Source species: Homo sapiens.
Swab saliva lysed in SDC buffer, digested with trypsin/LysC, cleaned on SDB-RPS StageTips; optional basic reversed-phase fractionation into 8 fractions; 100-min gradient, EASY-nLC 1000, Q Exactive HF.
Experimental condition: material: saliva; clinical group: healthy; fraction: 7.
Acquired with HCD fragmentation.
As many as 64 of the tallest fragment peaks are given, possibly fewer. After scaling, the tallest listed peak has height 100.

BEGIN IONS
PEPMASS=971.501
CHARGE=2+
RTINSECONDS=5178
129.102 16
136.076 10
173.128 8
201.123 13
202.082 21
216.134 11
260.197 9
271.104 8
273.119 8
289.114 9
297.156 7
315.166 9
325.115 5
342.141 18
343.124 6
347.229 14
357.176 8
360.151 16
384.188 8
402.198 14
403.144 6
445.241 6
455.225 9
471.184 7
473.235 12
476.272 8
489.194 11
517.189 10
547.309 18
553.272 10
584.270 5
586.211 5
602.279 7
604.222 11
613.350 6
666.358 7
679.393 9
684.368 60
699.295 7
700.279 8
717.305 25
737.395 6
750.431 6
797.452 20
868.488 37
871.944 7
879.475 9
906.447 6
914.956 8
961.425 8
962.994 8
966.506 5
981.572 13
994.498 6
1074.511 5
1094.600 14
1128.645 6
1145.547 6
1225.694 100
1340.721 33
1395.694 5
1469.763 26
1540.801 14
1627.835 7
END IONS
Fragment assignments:
m/z 1225.694: y11
m/z 684.368: y6
m/z 868.488: y8
m/z 1340.721: y12
m/z 1469.763: y13
m/z 717.305: b7
m/z 202.082: int. SN
m/z 797.452: y7
m/z 547.309: y5
m/z 360.151: int. SNSA
m/z 347.229: y3
m/z 1540.801: y14
m/z 402.198: b4
m/z 201.123: b2
m/z 981.572: y9
m/z 473.235: b5
m/z 216.134: int. SK
m/z 489.194: int. EDPF
m/z 315.166: b3
m/z 260.197: y2
m/z 455.225: b5-H2O
m/z 679.393: int. PFIAIH
m/z 289.114: int. SNS
m/z 476.272: y4
m/z 384.188: b4-H2O
m/z 914.956: y17 2+
m/z 962.994: prec-NH3 2+
m/z 961.425: b9
m/z 173.128: a2
m/z 700.279: b7-NH3
m/z 273.119: int. NSA
m/z 271.104: int. SNS-H2O
m/z 1627.835: y15
m/z 666.358: y6-H2O
m/z 602.279: b6
m/z 297.156: b3-H2O
m/z 699.295: b7-H2O
m/z 613.350: y11 2+
m/z 445.241: a5
m/z 906.447: y17-NH3 2+
m/z 1145.547: b11
m/z 1128.645: y10
m/z 403.144: int. SAED
m/z 584.270: b6-H2O
m/z 1395.694: b13
m/z 1074.511: b10
Proposed sequence: ISNSAEDPFIAIHAESKL, 0.99
PTMs: none
Matched intensity: 81%
Bond coverage: 16 of 17
Order not shown by the fragments: K17-L18